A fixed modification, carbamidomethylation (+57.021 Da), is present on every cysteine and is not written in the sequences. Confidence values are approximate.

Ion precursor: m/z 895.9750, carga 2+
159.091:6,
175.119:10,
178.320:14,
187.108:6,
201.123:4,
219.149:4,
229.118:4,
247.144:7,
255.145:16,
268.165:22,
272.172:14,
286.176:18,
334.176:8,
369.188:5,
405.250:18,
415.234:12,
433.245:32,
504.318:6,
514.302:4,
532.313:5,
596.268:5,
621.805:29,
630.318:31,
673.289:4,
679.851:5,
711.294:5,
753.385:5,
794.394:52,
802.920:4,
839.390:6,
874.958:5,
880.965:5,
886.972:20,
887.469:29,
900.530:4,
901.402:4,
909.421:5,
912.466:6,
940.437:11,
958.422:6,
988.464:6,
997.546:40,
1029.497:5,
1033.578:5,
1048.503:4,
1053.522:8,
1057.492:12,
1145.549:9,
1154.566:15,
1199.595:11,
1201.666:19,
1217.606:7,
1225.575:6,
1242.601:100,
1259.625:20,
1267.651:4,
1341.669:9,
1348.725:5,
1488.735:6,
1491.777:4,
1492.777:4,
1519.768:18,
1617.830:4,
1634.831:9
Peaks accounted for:
1242.601: y11-NH3
794.394: y7
997.546: b9
433.245: b4
630.318: y11++
887.469: p-H2O++ 13C
621.805: y11-NH3++
268.165: b3-H2O
1259.625: y11
886.972: p-H2O++
405.250: a4
1519.768: b14
286.176: b3
255.145: y2-NH3
272.172: y2
415.234: b4-H2O
175.119: y1
1145.549: y10-NH3
1341.669: y12-NH3
334.176: internal-SVF
247.144: internal-VF
1488.735: y13-NH3
504.318: a5
187.108: b2
679.851: y12++
369.188: y3-NH3
909.421: y8
532.313: b5
753.385: y13++
1048.503: y9-NH3
514.302: b5-H2O
1492.777: a14 13C
219.149: internal-VF-CO
1491.777: a14
802.920: y14++
Call: VSVFVPPRDGFFGNPR
Conf.: 0.98
Not ruled out: n/a
Calculated monoisotopic mass: 1789.9264 Da | Intensity explained: 74% | Bonds covered: 8 of 15 | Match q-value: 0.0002 | Order not fixed by the main ion series: V1-S2, P6-R8, G10-N14

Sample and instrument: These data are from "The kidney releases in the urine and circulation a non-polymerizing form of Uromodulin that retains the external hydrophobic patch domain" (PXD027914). Source organism: Homo sapiens. Proteins were proteolysed with trypsin. These are HCD spectra.